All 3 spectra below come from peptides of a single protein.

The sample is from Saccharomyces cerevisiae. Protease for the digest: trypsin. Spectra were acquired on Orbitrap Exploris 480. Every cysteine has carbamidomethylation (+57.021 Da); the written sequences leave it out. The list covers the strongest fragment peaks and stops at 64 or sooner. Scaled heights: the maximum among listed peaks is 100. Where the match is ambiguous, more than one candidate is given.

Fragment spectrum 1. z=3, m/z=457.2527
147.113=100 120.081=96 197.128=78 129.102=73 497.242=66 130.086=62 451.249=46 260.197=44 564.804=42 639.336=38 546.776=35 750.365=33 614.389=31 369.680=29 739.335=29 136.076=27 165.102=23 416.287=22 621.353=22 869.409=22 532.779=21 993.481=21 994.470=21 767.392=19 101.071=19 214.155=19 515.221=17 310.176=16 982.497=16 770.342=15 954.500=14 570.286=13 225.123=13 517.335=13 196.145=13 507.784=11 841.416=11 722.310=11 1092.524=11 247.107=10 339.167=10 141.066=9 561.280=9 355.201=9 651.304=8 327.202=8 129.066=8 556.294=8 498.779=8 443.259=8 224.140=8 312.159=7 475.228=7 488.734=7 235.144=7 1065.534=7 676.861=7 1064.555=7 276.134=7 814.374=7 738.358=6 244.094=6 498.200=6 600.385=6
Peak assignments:
101.071,a1+
129.102,y1-H2O+
130.086,y1-NH3+
147.113,y1+
214.155,a2+
224.140,b2-H2O+
225.123,b2-NH3+
244.094,internal NE
260.197,y2+
339.167,b3-NH3+
355.201,internal PTGV
369.680,b6-H2O++
416.287,y4+
443.259,y8++
451.249,precursor-H2O+++
497.242,b9-H2O++
498.779,y9-H2O++
507.784,y9++
515.221,internal NERD
517.335,y5+
546.776,b10-H2O++
556.294,y10-NH3++
564.804,y10++
614.389,y6+
621.353,y11++
738.358,b6-H2O+
739.335,b6-NH3+
993.481,b9-H2O+
994.470,b9-NH3+
Match: QLNERDPTGVLK - 0.99

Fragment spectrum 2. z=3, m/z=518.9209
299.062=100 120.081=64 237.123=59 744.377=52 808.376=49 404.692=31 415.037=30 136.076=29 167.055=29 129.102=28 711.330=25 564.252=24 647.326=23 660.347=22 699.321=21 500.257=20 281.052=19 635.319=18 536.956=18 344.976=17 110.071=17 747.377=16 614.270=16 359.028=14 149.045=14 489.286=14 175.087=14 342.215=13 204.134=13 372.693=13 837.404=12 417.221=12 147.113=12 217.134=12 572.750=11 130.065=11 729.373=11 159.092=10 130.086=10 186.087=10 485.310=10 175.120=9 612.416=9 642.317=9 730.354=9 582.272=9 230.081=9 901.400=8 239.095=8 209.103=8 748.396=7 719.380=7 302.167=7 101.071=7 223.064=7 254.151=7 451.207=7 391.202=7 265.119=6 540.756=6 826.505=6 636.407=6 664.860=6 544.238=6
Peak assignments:
101.071,Q immonium
120.081,F immonium
175.120,y1+
302.167,b6++
342.215,b4+
372.693,y6-CH4SO++
404.692,y6++
417.221,y3+
489.286,b5+
500.257,y4-CH4SO+
564.252,y4+
647.326,y5-CH4SO+
660.347,b7+
711.330,y5+
719.380,a8+
729.373,b8-H2O+
730.354,b8-NH3+
744.377,y6-CH4SO+
747.377,b8+
808.376,y6+
Match: KGGVFNGSPFM[+15.9949]NQR - 0.99

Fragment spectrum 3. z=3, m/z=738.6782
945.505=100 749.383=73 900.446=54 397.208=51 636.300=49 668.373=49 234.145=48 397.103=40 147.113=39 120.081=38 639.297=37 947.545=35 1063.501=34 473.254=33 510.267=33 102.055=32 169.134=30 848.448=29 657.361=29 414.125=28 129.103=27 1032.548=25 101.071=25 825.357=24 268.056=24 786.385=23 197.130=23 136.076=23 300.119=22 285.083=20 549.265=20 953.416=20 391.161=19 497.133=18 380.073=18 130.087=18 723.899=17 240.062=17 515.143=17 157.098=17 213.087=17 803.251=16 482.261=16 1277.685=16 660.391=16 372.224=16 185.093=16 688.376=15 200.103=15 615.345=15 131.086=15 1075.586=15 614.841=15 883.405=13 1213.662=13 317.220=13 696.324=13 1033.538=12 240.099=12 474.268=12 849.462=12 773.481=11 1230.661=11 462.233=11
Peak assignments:
101.071,Q immonium
102.055,E immonium
129.103,y1-H2O+
130.087,y1-NH3+
147.113,y1+
157.098,a2+
185.093,b2+
300.119,b3+
397.208,internal PIEG
462.233,y3+
473.254,y8++
549.265,y4+
636.300,y5+
639.297,b6+
696.324,b7+
749.383,y6+
825.357,b8+
848.448,y7+
945.505,y8+
953.416,b9+
1032.548,y9+
Match: SPDPIEGEQNDSPVLSSWEK - 0.99

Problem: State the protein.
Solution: PUP1 protein homolog (YIL077C, P40508).

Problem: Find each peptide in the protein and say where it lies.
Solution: QLNERDPTGVLK (122-133), KGGVFNGSPFMNQR (204-217), SPDPIEGEQNDSPVLSSWEK (230-249).

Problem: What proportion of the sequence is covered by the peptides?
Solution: Coverage: 46 of 320 residues, 14%.